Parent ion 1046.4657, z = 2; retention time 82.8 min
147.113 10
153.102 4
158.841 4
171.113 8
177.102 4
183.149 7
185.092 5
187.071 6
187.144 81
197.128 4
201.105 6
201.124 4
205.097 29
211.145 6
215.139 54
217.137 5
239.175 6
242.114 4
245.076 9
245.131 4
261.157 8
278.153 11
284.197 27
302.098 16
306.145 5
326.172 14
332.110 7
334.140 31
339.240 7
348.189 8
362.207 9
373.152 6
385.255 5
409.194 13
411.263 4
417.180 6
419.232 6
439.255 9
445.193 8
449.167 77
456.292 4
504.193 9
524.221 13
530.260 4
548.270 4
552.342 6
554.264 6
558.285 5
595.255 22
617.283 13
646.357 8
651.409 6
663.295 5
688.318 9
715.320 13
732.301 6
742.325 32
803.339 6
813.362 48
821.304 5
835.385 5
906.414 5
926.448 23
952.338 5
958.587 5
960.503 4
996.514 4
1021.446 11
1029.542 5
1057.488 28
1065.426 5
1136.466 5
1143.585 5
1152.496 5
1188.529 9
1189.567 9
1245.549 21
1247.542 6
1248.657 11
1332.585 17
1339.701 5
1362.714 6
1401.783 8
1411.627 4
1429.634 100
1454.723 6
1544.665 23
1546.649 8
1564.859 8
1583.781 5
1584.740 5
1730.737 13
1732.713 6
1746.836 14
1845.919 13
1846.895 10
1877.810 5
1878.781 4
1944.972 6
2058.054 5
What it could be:
- TIFGEDPSGMMIAFADMMK: favoured, 70%
- TIFGEDPSGMMLAFADMMK: outside chance, 25%
These differ only by I and L, which have the same mass.
Precursor neutral mass: 2090.917 Da
Peak labels, assuming the first: 147.113 is y(1)+, 177.102 is int FG-CO, 185.092 is int PS, 187.071 is int GE, 187.144 is a(2)+, 197.128 is b(2)-H2O+, 205.097 is int FG, 215.139 is b(2)+, 217.137 is int MI-CO, 242.114 is int PSG, 245.076 is int ED, 245.131 is int MI, 261.157 is int IF, 278.153 is y(2)+, 302.098 is int GED, 334.140 is int FGE, 362.207 is b(3)+, 373.152 is int PSGM, 409.194 is y(3)+, 419.232 is b(4)+, 449.167 is int FGED, 504.193 is int PSGMM, 524.221 is y(4)+, 530.260 is b(5)-H2O+, 548.270 is b(5)+, 595.255 is y(5)+, 617.283 is int PSGMMI, 663.295 is b(6)+, 715.320 is y(13)++, 742.325 is y(6)+, 813.362 is y(7)+, 926.448 is y(8)+, 1057.488 is y(9)+, 1188.529 is y(10)+, 1245.549 is y(11)+, 1332.585 is y(12)+, 1411.627 is y(13)-H2O+, 1429.634 is y(13)+, 1544.665 is y(14)+, 1730.737 is y(16)+, 1877.810 is y(17)+

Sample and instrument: The analysed material came from Maribacter sp. MAR_2009_72. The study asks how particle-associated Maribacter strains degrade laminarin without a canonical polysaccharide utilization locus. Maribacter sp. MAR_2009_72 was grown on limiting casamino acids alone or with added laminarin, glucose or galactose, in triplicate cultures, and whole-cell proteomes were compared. Recorded for this sample: strain: MAR_2009_72 (DSM 29384); material: cells; medium: HaHa_100V with 0.3 g/L casamino acids; treatment: galactose; dose: 2 g/L; time: harvest at OD600 0.25. Cleavage enzyme: trypsin. Tandem mass spectra were obtained on Q Exactive HF by means of HCD fragmentation.